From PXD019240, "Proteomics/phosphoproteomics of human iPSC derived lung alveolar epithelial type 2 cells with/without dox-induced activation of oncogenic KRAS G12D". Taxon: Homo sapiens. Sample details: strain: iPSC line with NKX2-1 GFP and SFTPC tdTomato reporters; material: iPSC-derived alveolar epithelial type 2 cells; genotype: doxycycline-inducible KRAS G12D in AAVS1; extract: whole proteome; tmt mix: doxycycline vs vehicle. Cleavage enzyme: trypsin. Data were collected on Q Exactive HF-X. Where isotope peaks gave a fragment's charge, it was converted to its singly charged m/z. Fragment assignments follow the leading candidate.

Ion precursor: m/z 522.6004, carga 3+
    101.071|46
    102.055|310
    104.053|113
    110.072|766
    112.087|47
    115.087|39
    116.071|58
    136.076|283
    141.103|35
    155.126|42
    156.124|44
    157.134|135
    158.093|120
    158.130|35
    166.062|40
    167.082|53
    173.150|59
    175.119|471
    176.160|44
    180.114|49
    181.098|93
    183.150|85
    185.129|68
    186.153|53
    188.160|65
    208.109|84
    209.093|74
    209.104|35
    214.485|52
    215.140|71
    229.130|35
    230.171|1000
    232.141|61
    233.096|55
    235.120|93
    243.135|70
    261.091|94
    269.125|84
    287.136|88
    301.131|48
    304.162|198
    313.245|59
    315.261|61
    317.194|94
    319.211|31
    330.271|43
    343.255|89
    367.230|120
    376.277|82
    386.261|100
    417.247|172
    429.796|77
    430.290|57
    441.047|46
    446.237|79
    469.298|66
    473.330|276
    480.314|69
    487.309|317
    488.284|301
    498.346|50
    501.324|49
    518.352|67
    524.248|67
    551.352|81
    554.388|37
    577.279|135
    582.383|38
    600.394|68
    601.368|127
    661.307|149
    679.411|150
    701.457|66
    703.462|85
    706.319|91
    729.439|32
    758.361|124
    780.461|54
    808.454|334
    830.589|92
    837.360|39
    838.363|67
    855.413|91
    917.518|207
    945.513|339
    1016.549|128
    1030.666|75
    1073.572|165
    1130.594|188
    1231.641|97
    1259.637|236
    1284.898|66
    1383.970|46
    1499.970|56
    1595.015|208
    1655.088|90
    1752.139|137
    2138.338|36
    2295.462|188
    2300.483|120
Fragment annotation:
mz,ion
230.171,intact tag
175.119,y1
487.309,b2
102.055,a1
577.279,y5
158.093,y1-NH3
104.053,imm(M)
317.194,y3
706.319,y6
446.237,y4
600.394,b3
469.298,b2-H2O
112.087,imm(R-NH3)
837.360,y7
582.383,b3-H2O
229.130,y2-NH3
729.439,b4
Possible peptides:
* EK[TMT6plex]LEMEMEAAR (secure)
Chemical formula: C62[13C]4H113N16[15N]O22S2; Calculated monoisotopic mass: 1564.7792 Da; Backbone bonds with an ion: 8 of 10; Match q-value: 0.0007; From protein: Non-POU domain-containing octamer-binding protein (NONO, Q15233); Species: Homo sapiens; Residues whose order the peaks leave open: E1-K2